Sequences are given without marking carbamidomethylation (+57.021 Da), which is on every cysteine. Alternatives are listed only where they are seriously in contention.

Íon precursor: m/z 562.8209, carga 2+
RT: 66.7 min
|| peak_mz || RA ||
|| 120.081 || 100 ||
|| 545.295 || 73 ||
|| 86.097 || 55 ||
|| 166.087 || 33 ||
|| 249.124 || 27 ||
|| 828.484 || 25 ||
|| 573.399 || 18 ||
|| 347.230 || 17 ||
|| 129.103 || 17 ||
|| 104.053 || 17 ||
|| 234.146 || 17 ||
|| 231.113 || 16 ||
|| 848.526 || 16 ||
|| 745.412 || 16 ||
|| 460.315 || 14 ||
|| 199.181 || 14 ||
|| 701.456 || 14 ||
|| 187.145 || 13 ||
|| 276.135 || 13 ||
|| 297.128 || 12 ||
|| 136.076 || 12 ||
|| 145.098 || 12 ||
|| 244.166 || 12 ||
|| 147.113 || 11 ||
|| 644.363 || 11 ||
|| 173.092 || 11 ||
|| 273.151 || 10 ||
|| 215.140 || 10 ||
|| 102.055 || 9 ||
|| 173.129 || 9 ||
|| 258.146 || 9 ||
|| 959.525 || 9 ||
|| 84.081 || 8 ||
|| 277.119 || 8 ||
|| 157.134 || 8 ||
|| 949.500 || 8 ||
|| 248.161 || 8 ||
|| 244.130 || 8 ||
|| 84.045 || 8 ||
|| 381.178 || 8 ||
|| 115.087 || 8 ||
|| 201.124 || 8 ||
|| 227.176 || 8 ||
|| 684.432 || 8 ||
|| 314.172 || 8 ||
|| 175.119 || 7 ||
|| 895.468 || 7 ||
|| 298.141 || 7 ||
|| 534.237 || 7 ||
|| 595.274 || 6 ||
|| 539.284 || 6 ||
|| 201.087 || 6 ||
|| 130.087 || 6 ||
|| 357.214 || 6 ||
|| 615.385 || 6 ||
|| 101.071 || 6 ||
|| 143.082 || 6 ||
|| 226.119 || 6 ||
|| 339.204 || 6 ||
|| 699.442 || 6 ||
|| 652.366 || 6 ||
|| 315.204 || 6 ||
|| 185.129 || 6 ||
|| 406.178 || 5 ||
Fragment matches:
- y1 +K, 147.11
- y2 +S, 234.15
- y3 +L, 347.23
- y4 +I, 460.32
- y5 +I, 573.40
- y6 +Q, 701.46
- y7 +F, 848.53
- b2 +EF, 277.12
- y1-H2O, 129.10
- y1-NH3, 130.09
- y6-NH3, 684.43
- b3-H2O, 406.18
- b4-H2O, 534.24
- a1, 102.06
- a2, 249.12
- immonium E-H2O, 84.05
- immonium K-NH3, 84.08
- immonium L/I, 86.10
- immonium Q, 101.07
- immonium F, 120.08
What it could be:
- EFFQIILSK (firm)
Mods: none | Elemental formula: C55H85N11O14 | Backbone bonds with an ion: 7 of 8 | Neutral mass: 1123.627 Da | Residues the ladder does not order: E1-F2

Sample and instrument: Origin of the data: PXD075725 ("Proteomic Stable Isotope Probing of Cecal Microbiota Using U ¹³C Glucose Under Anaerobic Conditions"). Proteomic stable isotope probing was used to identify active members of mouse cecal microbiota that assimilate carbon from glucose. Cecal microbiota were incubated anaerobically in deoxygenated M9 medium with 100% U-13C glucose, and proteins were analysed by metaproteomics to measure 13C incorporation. The sample: organism: mouse cecal microbiota; treatment: 100% U-13C glucose labelling; medium: deoxygenated M9 medium with 0.3 g/L sodium thioglycolate; setting: anaerobic incubation. The protease here was trypsin. Acquisition details: instrument Orbitrap Fusion Lumos, fragmentation HCD.